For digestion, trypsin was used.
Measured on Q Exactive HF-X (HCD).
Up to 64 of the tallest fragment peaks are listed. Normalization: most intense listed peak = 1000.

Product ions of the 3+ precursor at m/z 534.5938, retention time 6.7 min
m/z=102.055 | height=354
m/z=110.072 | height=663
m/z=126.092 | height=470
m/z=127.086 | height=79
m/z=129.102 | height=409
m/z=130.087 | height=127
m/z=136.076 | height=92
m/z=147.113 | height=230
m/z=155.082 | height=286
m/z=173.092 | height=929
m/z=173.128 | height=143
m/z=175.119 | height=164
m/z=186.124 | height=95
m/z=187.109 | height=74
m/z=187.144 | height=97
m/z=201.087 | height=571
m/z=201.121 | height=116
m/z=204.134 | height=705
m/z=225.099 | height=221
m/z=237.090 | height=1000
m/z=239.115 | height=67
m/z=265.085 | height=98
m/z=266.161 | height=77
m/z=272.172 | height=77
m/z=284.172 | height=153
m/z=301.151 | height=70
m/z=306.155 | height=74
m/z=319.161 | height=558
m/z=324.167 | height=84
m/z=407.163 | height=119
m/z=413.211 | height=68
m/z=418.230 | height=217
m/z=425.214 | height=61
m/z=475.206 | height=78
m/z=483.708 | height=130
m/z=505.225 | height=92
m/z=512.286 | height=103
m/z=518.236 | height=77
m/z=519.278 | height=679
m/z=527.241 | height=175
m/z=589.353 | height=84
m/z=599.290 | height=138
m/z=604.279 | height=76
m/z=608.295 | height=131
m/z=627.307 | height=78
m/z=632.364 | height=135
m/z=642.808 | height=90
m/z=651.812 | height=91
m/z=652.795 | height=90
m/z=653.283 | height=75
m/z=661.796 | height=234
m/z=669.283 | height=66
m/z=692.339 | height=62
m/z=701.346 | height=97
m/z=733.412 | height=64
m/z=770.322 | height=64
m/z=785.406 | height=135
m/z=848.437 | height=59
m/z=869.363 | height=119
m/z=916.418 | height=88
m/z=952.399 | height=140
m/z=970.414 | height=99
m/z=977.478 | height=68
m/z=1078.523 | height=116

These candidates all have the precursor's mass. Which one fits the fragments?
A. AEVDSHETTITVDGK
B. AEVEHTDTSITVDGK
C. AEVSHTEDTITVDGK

AEVSHTEDTITVDGK, listed as C.

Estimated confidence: almost certain
Assigned peaks: imm(E) = 102.055 | imm(H) = 110.072 | y1-18 = 129.102 | y1-17 = 130.087 | y1 = 147.113 | a2 = 173.092 | y2-18 = 186.124 | y2-17 = 187.109 | b2 = 201.087 | y2 = 204.134 | int SH = 225.099 | int HT = 239.115 | y3-18 = 301.151 | int VSH-18 = 306.155 | y3 = 319.161 | int VSH = 324.167 | y4 = 418.230 | int VSHT = 425.214 | y5 = 519.278 | y11-18^2 = 599.290 | y11^2 = 608.295 | y6 = 632.364 | y12-18^2 = 642.808 | y12^2 = 651.812 | y13-18^2 = 692.339 | y13^2 = 701.346 | y7 = 733.412 | y8 = 848.437 | b8 = 869.363 | b9-18 = 952.399 | b9 = 970.414 | y9 = 977.478 | y10 = 1078.523